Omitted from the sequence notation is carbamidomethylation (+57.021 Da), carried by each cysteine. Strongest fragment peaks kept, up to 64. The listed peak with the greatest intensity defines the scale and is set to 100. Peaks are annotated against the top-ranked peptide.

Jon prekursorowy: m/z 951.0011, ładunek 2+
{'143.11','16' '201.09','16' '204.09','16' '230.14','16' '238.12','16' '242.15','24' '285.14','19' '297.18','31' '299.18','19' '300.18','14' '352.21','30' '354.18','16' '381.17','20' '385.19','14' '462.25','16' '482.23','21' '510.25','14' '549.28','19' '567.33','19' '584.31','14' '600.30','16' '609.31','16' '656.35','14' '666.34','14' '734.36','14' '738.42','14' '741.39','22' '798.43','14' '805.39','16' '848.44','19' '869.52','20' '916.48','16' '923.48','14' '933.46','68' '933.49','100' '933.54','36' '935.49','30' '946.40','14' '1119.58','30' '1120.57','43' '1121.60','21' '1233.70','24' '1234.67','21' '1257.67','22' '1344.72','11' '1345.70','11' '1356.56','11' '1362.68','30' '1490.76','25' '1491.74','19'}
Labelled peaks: 462.25 -> y3; 609.31 -> y4; 933.49 -> y8; 1119.58 -> y9; 299.18 -> b3
Proposed peptide: AVQLQELWPGGLFWTR (confidence 0.90)
Mods: none
Formula: C91H133N23O22
Monoisotopic mass: 1899.9996 Da
Precursor mass error: -6.3 ppm
Explained intensity: 17%
Cleavages seen: 5 of 15
Protein match: Proteasome activator complex subunit 4 (PSME4, Q14997)
Protein's organism: Homo sapiens
Neutral mass: 1899.988 Da
Order not shown by the fragments: A1-Q3, L4-L7, P9-L12, W14-R16

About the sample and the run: Source organism: Homo sapiens. Sample details: strain: induced pluripotent stem cell line 606A1, passage 46; material: cell lysate. For digestion, trypsin was used. The instrument used was TripleTOF 5600.